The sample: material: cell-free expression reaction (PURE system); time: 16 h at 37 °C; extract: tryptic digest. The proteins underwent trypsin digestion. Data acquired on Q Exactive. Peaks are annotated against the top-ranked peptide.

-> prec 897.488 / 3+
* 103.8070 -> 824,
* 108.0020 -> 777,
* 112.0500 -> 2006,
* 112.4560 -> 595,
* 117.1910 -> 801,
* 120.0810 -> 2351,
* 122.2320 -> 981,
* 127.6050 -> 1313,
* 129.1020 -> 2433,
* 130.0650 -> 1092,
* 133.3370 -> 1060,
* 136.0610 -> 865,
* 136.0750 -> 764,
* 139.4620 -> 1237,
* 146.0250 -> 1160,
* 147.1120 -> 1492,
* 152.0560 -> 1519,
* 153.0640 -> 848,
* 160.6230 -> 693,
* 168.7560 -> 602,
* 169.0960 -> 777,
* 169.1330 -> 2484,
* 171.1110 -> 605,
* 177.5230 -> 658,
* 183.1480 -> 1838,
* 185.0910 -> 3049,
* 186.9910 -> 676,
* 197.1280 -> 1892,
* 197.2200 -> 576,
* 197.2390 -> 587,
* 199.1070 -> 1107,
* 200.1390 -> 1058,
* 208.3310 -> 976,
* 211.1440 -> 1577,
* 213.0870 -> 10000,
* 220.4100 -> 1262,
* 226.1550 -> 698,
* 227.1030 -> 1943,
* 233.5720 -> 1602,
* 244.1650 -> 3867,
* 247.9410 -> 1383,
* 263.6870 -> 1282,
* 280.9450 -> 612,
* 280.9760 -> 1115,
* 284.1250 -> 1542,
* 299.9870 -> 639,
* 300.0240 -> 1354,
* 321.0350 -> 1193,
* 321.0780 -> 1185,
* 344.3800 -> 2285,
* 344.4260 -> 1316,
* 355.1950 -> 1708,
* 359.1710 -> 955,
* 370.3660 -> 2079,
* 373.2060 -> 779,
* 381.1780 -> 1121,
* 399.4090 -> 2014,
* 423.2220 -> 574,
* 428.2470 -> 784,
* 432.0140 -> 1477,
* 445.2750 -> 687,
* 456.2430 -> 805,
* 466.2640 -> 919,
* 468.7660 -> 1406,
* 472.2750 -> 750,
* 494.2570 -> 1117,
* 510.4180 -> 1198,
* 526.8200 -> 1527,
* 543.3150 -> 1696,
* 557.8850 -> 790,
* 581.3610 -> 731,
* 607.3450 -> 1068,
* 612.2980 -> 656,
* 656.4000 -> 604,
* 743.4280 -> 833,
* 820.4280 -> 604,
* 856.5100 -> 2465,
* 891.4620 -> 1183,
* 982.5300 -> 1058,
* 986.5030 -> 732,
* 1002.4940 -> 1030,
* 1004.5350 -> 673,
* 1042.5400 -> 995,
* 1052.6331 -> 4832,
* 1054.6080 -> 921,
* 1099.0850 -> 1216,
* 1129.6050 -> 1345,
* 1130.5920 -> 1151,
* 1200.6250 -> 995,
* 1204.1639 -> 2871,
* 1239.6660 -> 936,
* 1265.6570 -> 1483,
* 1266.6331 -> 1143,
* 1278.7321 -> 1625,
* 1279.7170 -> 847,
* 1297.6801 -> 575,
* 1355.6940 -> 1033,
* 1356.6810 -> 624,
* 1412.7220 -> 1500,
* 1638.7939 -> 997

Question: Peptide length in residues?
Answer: It has 24 residues.

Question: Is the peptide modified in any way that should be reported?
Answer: No, there is none to report.

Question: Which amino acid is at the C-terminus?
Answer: K, that is, lysine.

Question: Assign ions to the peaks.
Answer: y1 +K (147.1120), y2 +P (244.1650), y3 +E (373.2060), y4 +V (472.2750), y5 +A (543.3150), y6 +I (656.4000), y7 +S (743.4280), y8 +I (856.5100), y10 +PV (1052.6331), y10^2+ (526.8200), y12 +PE (1278.7321), y18^2+ (1042.5400), y19^2+ +I (1099.0850), y21^2+ +PI (1204.1639), y22^2+ +A (1239.6660), b2 +PD (213.0870), b3 +A (284.1250), b4 +P (381.1780), b5 +I (494.2570), b6 +I (607.3450), b11 (1265.6570), b12 +F (1412.7220), b14 +PE (1638.7939), y1-18 (129.1020), y2-18 (226.1550), y3-18 (355.1950), a2 (185.0910), a5 (466.2640), internal-PEPV (423.2220), internal-PVISIA (581.3610), imm. F (120.0810)

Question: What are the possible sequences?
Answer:
- PDAPIILERMEFPEPVISIAVEPK [very high]